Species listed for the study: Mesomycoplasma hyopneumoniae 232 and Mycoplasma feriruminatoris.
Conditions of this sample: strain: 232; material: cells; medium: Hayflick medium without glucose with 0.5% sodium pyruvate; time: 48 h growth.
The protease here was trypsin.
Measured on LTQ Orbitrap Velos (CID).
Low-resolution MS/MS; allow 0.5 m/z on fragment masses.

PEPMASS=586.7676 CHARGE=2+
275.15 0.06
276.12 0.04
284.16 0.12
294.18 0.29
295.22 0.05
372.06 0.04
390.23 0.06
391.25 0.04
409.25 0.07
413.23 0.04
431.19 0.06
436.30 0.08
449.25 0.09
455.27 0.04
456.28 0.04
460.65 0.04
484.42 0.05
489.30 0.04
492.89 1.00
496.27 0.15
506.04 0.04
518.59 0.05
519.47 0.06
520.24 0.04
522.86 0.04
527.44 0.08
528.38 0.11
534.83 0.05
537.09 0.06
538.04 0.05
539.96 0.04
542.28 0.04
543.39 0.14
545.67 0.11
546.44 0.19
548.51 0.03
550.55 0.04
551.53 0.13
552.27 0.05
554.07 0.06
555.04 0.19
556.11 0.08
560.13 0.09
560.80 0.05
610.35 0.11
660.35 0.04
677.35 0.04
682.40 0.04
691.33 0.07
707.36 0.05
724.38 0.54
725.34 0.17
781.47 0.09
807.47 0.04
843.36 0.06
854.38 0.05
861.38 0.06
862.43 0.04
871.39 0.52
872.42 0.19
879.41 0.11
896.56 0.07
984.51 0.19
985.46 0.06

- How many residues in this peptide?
  10 residues long.

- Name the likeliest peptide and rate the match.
  STLM(+15.99)NNSDFK
Probability: 99%
Not ruled out: none found

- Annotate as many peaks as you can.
  284.16 [b3-H2O], 294.18 [y2], 409.25 [y3], 431.19 [b4-H2O], 449.25 [b4], 492.89 [y8 2+], 496.27 [y4], 543.39 [y9 2+], 610.35 [y5], 660.35 [b6-NH3], 677.35 [b6], 707.36 [y6-NH3], 724.38 [y6], 725.34 [y6 13C], 854.38 [y7-NH3], 861.38 [b8-H2O], 871.39 [y7], 872.42 [y7 13C], 879.41 [b8], 984.51 [y8], 985.46 [y8 13C]